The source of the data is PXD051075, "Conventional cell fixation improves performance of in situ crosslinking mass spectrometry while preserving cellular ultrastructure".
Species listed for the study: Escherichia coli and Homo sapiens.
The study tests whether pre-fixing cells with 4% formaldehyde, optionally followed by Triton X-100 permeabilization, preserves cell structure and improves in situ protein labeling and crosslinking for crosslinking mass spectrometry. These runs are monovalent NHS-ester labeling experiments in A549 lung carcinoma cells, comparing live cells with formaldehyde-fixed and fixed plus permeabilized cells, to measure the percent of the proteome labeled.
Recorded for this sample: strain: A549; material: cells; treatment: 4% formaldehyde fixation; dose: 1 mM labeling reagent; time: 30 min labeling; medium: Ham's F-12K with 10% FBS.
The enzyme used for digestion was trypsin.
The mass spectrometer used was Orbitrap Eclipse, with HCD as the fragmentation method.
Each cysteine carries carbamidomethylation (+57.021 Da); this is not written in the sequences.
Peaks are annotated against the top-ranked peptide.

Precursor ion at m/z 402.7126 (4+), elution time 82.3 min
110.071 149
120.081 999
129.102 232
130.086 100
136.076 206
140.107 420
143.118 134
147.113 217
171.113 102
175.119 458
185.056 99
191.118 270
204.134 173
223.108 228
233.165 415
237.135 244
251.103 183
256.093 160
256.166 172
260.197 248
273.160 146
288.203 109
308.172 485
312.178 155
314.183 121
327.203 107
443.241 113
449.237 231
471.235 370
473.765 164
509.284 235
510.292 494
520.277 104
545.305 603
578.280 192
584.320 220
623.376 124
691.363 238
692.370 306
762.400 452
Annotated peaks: 175.119 (y1 +R), 312.178 (y2 +H), 449.237 (y3 +H), 578.280 (y4 +E), 691.363 (y5 +L), 762.400 (y6 +A), 473.765 (y7^2 +K(+56.03)), 509.284 (y8^2 +A), 191.118 (a2), 327.203 (int(AK(+56.03)A)), 110.071 (immonium H), 120.081 (immonium F)
Shortlist:
* AFDSAVAK(+56.03)ALEHHR (prob. 90%)
Mods: propionylation on K8 | Molecular formula: C71H110N22O21 | Theoretical neutral mass: 1606.8216 Da | Error: -0.2 ppm | Share of listed intensity explained: 36% | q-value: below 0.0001 | Protein match: MICOS complex subunit MIC60 (IMMT, Q16891) | Location: 444-457 | Taxon: Homo sapiens | Measured neutral mass: 1606.821 Da | Residues the ladder does not order: A1-V6